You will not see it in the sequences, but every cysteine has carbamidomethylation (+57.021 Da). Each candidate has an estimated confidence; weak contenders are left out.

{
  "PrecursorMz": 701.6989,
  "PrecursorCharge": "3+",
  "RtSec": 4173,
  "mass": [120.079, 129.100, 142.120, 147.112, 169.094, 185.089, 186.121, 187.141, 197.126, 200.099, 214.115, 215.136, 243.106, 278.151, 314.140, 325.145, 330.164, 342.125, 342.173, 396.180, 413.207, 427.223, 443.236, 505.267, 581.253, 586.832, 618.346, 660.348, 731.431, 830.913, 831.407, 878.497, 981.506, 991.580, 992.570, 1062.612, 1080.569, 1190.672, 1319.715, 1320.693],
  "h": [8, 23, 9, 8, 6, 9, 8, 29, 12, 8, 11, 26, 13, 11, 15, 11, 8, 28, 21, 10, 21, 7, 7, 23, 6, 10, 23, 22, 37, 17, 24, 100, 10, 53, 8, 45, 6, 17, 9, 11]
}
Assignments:
129.100	y1-H2O
147.112	y1
187.141	a2
197.126	b2-H2O
215.136	b2
278.151	y2
330.164	TLD internal
342.125	DPE internal
581.253	PEDPAA internal
660.348	y12++
830.913	y15++
981.506	y8
1080.569	y9
1319.715	y12
Candidate: ITLDPEDPAAVKQYANVMK [90%]
Modified residues: none | Monoisotopic mass: 2102.0718 Da | Precursor mass error: +1.5 ppm | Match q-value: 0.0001 | Residues the ladder does not order: I1-T2, L3-D4, P5-D7, P8-A10, K12-V17
Probably mixed in: VNQAIFLLTTGAR/2 at m/z 702.40, with b2 214.115, b3 342.173, b4 413.207, y5 505.267, y6 618.346, y7 731.431, y8 878.497, y9 991.580, y10 1062.612, y11 1190.672

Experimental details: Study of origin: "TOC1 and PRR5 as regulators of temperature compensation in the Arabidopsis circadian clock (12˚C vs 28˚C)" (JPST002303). Organism: Arabidopsis thaliana. The proteins had been digested by trypsin. Acquisition details: instrument Orbitrap Exploris 480, fragmentation HCD.